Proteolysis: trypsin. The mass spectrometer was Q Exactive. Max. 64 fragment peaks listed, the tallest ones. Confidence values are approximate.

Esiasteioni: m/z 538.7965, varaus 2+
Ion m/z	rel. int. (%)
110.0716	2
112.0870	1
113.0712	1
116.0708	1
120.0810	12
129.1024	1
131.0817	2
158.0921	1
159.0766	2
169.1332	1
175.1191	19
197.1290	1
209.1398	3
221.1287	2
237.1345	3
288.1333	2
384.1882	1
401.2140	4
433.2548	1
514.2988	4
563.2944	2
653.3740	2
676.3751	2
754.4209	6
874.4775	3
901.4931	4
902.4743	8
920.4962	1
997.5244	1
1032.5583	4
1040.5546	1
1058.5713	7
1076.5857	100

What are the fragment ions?
  175.1191 y1 +R
  401.2140 y3 +PE
  514.2988 y4 +L
  159.0766 b2 +GT
  563.2944 b5 +FTR
  676.3751 b6 +L
  902.4743 b8 +PE
  158.0921 y1-NH3
  384.1882 y3-NH3
  653.3740 y5-NH3
  754.4209 y6-NH3
  901.4931 y7-NH3
  288.1333 b3-H2O
  131.0817 a2
  874.4775 a8
  1076.5857 prec
  112.0870 immonium R-NH3
  120.0810 immonium F

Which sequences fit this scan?
GTFTRLPER 0.99

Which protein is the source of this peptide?
Small ribosomal subunit protein uS4 (rpsD, P21466), residues 174 to 182.

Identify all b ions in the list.
b2, b5, b6 and b8.